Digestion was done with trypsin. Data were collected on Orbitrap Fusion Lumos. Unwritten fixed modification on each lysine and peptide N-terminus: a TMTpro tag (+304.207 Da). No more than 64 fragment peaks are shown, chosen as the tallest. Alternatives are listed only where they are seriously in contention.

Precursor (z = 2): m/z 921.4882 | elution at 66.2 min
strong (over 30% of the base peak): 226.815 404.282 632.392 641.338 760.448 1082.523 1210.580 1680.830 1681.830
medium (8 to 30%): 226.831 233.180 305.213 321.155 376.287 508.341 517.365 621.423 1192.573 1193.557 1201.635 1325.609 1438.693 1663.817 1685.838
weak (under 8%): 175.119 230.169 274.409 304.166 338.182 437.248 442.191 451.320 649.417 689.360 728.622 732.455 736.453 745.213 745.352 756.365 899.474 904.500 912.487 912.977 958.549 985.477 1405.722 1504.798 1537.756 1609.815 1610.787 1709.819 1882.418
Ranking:
1. VLDQPTQDGFVYR, probability 99%
Modified residues: only the fixed ones | Formula: C77[13C]7H129N19[15N]2O25 | Precursor error: -1.4 ppm | Explained intensity: 63% | Bond coverage: 11 of 12 | Observed mass: 1840.962 Da | Residues whose order the peaks leave open: G9-F10
Interpreted peaks: y5 at 641.34, y10 at 1210.58, b3 at 632.39, b1 at 404.28, b4 at 760.45, y9 at 1082.52, y12 at 1438.69, y10-NH3 at 1193.56, a1 at 376.29, b2 at 517.37, y11 at 1325.61, whole tag at 305.21, y10-H2O at 1192.57, b8 at 1201.64, y2-NH3 at 321.16, p-NH3++ at 912.98, y6 at 756.37, y1 at 175.12, y3 at 437.25, b6 at 958.55, a4 at 732.46, DQPT internal at 442.19, p-H2O++ at 912.49, y2 at 338.18, b10 at 1405.72, y8 at 985.48, b11 at 1504.80, GFV internal at 304.17